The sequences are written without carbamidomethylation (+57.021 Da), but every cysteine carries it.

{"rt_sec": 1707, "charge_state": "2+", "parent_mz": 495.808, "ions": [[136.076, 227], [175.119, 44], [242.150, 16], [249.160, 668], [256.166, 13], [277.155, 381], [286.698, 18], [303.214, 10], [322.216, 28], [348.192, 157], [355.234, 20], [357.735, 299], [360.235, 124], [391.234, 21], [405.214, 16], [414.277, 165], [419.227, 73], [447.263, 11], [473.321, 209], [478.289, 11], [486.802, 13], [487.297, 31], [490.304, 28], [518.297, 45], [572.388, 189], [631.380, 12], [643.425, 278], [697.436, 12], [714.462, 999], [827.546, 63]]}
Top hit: YLAAVLGKR
How sure: confident, 99%
Other contenders: none close
Mods: none
Formula: C46H79N13O11
Theoretical neutral mass: 989.6022 Da
Intensity explained: 99%
Backbone bonds with an ion: 8 of 8
Observed mass: 989.601 Da
Residues the ladder does not order: none
Matched peaks: 175.119 (y1); 303.214 (y2); 360.235 (y3); 473.321 (y4); 572.388 (y5); 286.698 (y5^2+); 643.425 (y6); 322.216 (y6^2+); 714.462 (y7); 357.735 (y7^2+); 827.546 (y8); 414.277 (y8^2+); 277.155 (b2); 348.192 (b3); 419.227 (b4); 518.297 (b5); 631.380 (b6); 697.436 (y7-NH3); 249.160 (a2); 391.234 (a4); 490.304 (a5); 486.802 (parent-H2O^2+); 487.297 (parent-NH3^2+); 242.150 (int AAV); 256.166 (int LAA); 355.234 (int LAAV); 136.076 (Imm-Y)

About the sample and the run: Experimental condition: run type: standard. Method used for fragmentation: HCD. The peptides are synthetic standards.